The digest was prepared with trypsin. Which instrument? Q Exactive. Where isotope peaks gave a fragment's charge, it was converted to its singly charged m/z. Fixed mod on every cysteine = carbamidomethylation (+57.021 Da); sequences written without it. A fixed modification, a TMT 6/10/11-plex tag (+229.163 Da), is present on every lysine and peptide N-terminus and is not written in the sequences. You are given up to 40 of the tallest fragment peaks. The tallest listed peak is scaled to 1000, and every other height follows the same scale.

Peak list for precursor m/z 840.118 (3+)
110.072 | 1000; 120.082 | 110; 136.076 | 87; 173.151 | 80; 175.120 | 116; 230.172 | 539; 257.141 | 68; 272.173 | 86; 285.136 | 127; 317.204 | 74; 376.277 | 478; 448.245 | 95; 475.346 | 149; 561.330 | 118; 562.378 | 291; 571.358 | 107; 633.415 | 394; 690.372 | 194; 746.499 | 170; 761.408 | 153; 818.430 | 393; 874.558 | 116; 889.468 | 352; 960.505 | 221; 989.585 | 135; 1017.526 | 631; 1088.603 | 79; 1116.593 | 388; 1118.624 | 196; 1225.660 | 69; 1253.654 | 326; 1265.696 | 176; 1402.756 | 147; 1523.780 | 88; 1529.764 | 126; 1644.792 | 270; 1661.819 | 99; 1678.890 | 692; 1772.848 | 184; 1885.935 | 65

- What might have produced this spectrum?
  SMIEAGAAGVHFEDQLASVK
Probability: 99%

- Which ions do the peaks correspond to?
  376.277: y1+
475.346: y2+
562.378: y3+
633.415: y4+
746.499: y5+
874.558: y6+
989.585: y7+
1118.624: y8+
1265.696: y9+
1402.756: y10+
317.204: b1+
448.245: b2+
561.330: b3+
690.372: b4+
761.408: b5+
818.430: b6+
889.468: b7+
960.505: b8+
1017.526: b9+
1116.593: b10+
1253.654: b11+
1529.764: b13+
1644.792: b14+
1772.848: b15+
1885.935: b16+
1088.603: a10+
1225.660: a11+
257.141: int(HF-CO)
285.136: int(HF)
110.072: immonium H
120.082: immonium F
230.172: whole tag

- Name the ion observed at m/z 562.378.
  The signal at m/z 562.378 corresponds to y3+, namely the last 3 residues (SVK), charge 1+.